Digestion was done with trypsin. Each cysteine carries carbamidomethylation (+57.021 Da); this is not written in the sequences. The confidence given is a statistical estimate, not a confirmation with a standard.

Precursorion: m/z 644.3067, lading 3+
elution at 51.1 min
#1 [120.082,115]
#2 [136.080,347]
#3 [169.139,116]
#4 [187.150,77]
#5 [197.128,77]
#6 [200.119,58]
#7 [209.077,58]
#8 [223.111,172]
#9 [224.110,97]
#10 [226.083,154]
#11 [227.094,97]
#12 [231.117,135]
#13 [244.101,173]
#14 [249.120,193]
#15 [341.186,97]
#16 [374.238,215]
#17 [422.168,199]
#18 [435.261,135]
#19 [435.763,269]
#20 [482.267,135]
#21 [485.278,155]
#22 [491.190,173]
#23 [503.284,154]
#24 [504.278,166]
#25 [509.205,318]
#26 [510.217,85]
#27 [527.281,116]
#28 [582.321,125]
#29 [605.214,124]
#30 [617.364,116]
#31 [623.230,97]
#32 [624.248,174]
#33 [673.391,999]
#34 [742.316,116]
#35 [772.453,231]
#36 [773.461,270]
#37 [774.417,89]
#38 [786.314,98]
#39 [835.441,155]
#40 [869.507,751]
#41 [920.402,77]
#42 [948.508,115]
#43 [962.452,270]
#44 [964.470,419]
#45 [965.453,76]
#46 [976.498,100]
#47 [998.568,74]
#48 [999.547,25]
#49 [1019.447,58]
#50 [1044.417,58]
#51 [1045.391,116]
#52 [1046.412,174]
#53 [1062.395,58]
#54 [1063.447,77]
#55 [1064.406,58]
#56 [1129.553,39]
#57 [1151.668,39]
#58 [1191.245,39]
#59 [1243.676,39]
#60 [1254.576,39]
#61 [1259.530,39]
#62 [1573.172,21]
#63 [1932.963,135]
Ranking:
- EFYSYENEPVGIENLK | 90%
Calculated mass: 1929.8996 Da | Mass error: -0.7 ppm | Share of listed intensity explained: 39% | Bond coverage: 6 of 15 | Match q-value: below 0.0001 | Neutral mass: 1929.898 Da
Ions assigned:
#1 [120.082,115] immonium F
#2 [136.080,347] ?
#3 [169.139,116] ?
#4 [187.150,77] ?
#5 [197.128,77] ?
#6 [200.119,58] ?
#7 [209.077,58] ?
#8 [223.111,172] ?
#9 [224.110,97] ?
#10 [226.083,154] ?
#11 [227.094,97] ?
#12 [231.117,135] ?
#13 [244.101,173] ?
#14 [249.120,193] a2
#15 [341.186,97] ?
#16 [374.238,215] y3
#17 [422.168,199] b3-18
#18 [435.261,135] y8^2+
#19 [435.763,269] ?
#20 [482.267,135] ?
#21 [485.278,155] y4-18
#22 [491.190,173] ?
#23 [503.284,154] y4
#24 [504.278,166] ?
#25 [509.205,318] b4-18
#26 [510.217,85] ?
#27 [527.281,116] ?
#28 [582.321,125] ?
#29 [605.214,124] ?
#30 [617.364,116] ?
#31 [623.230,97] ?
#32 [624.248,174] ?
#33 [673.391,999] y6
#34 [742.316,116] ?
#35 [772.453,231] y7
#36 [773.461,270] ?
#37 [774.417,89] ?
#38 [786.314,98] ?
#39 [835.441,155] ?
#40 [869.507,751] y8
#41 [920.402,77] ?
#42 [948.508,115] ?
#43 [962.452,270] ?
#44 [964.470,419] ?
#45 [965.453,76] ?
#46 [976.498,100] ?
#47 [998.568,74] y9
#48 [999.547,25] ?
#49 [1019.447,58] ?
#50 [1044.417,58] ?
#51 [1045.391,116] b8-17
#52 [1046.412,174] ?
#53 [1062.395,58] b8
#54 [1063.447,77] ?
#55 [1064.406,58] ?
#56 [1129.553,39] ?
#57 [1151.668,39] ?
#58 [1191.245,39] ?
#59 [1243.676,39] ?
#60 [1254.576,39] ?
#61 [1259.530,39] ?
#62 [1573.172,21] ?
#63 [1932.963,135] ?